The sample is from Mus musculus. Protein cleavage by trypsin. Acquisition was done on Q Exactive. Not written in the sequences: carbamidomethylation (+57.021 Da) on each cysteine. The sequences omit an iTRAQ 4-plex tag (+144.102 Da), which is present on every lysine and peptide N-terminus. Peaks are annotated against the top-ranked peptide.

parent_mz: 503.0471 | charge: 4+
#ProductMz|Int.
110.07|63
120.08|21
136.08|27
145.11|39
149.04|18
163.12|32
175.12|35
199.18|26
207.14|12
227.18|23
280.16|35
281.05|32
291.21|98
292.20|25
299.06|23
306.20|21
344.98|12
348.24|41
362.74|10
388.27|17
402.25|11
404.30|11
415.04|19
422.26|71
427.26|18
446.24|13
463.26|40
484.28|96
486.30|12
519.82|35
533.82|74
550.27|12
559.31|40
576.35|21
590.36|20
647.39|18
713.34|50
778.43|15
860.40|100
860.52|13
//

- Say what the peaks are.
  110.07 = immonium H, 145.11 = intact tag, 280.16 = y3^2, 291.21 = y1, 306.20 = b3^2, 362.74 = b4^2, 422.26 = y2, 427.26 = b5^2, 484.28 = b6^2, 533.82 = b7^2, 559.31 = y3, 590.36 = b8^2

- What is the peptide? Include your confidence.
  KGHLENVLATVHMK
Match confidence: confident, 99%

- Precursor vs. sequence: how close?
  Calculated m/z: 503.0477; error: -1.2 ppm.

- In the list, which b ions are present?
  b3, b4, b5, b6, b7 and b8.

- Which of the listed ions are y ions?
  y1, y2 and y3.